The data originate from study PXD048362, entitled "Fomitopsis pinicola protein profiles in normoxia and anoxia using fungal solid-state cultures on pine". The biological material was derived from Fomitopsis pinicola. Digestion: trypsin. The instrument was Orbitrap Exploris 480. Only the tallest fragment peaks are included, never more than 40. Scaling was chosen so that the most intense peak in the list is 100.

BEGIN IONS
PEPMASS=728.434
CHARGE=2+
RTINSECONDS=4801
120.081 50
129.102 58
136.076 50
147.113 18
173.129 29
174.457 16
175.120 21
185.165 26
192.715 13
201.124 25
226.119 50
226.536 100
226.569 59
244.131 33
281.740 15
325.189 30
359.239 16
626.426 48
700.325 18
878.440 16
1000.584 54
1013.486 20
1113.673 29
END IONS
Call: AATVIC[Carbamidomethyl]TIPLGVLK
Conf.: good
Also possible: none
Mods: carbamidomethylation on C6
Monoisotopic mass: 1454.8531 Da
Explained intensity: 40%
Backbone bonds with an ion: 5 of 13
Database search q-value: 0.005
Source protein: Amine oxidase domain-containing protein (FOMPIDRAFT_1046867, S8EE94)
Location: 240-253
Neutral mass: 1454.853 Da
Order taken from the database: A1-T3, C6-I8, P9-L13
Annotation:
  129.102 y1-H2O
  147.113 y1
  226.119 b3-H2O
  244.131 b3
  325.189 b4-H2O
  626.426 y6
  1000.584 y9
  1113.673 y10